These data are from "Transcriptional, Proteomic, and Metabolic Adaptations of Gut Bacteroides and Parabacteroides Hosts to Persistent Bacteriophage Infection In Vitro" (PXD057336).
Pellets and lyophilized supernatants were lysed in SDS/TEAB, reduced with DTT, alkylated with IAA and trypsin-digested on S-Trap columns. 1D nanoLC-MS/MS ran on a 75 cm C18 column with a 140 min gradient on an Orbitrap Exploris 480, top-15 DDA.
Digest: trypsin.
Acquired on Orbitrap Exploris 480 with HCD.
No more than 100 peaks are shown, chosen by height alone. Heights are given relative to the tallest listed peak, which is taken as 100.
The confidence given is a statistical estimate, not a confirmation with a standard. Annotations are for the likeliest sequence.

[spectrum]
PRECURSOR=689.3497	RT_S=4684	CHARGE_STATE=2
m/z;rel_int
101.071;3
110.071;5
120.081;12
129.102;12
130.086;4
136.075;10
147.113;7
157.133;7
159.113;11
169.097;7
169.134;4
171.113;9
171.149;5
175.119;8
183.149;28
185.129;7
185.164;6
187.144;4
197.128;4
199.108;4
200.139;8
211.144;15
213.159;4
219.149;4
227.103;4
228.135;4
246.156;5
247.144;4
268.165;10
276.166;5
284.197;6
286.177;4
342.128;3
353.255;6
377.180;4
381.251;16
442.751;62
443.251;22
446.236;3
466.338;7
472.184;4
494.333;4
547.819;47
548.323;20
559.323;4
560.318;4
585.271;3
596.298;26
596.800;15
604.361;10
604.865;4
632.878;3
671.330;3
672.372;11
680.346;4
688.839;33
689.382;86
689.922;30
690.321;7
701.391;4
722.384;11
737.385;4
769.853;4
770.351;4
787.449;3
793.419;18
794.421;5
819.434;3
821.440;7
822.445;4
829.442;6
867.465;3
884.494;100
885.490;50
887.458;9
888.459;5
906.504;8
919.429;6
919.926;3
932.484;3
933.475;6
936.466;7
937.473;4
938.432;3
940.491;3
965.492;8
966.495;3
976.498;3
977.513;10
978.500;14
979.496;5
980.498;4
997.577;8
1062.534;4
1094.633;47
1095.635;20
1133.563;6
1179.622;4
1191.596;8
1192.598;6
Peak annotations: y1+ at 175.119; y2+ at 246.156; y4+ at 446.236; y5+ at 559.323; y6+ at 722.384; y7+ at 793.419; y8+ at 906.504; b4+ at 472.184; b5+ at 585.271; immonium Y at 136.075; y7+ isotope at 794.421
Rank 1: C[Pyro-carbamidomethyl]KEALAYIAEAR, 40%
Observed mass: 1376.685 Da